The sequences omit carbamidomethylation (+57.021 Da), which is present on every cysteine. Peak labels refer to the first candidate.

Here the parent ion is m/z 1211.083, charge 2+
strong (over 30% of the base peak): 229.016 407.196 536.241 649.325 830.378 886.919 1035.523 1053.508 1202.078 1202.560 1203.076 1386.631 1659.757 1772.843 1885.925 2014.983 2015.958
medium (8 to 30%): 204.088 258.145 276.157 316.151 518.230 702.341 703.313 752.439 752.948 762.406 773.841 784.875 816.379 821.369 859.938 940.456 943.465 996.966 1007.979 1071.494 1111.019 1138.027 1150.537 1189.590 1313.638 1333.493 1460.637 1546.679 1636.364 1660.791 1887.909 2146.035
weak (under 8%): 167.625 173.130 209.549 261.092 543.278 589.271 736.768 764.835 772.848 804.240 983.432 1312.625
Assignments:
* 173.130 = a2
* 258.145 = y2-18
* 261.092 = EM internal
* 276.157 = y2
* 316.151 = b3
* 407.196 = y3
* 518.230 = y4-18
* 536.241 = y4
* 543.278 = b5
* 649.325 = y5
* 703.313 = b6
* 762.406 = y6
* 764.835 = b13-18^2
* 773.841 = b13^2
* 821.369 = b14-18^2
* 830.378 = b14^2
* 859.938 = y14^2
* 886.919 = b15^2
* 943.465 = b16^2
* 996.966 = y16^2
* 1007.979 = b17^2
* 1035.523 = y8
* 1053.508 = y17^2
* 1071.494 = b9
* 1111.019 = y18^2
* 1138.027 = b19^2
* 1150.537 = y9
* 1202.078 = prec-18^2
* 1202.560 = prec-17^2
* 1386.631 = b12
* 1546.679 = b13
* 1659.757 = b14
* 1772.843 = b15
* 1885.925 = b16
* 2014.983 = b17
* 2146.035 = b18
Plausible peptides:
- SLDINCPRDVTDCLLIEMEK 0.99
Modified residues: only the fixed ones
Elemental formula: C100H169N27O36S3
Calculated mass: 2420.1386 Da
Protein match: Cytochrome P450 2E1 (Cyp2e1, Q05421)
Position in protein: 256-275
Organism: Mus musculus
Stretches of unproven order: S1-L2, P7-D9, V10-T11

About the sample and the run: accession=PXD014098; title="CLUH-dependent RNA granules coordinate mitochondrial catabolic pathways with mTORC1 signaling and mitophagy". Material from Mus musculus was analysed. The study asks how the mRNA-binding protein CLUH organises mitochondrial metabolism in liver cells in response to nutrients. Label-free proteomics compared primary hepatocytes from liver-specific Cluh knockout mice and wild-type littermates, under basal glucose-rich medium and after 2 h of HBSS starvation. For digestion, trypsin was used. Run on Q Exactive, fragmented with HCD.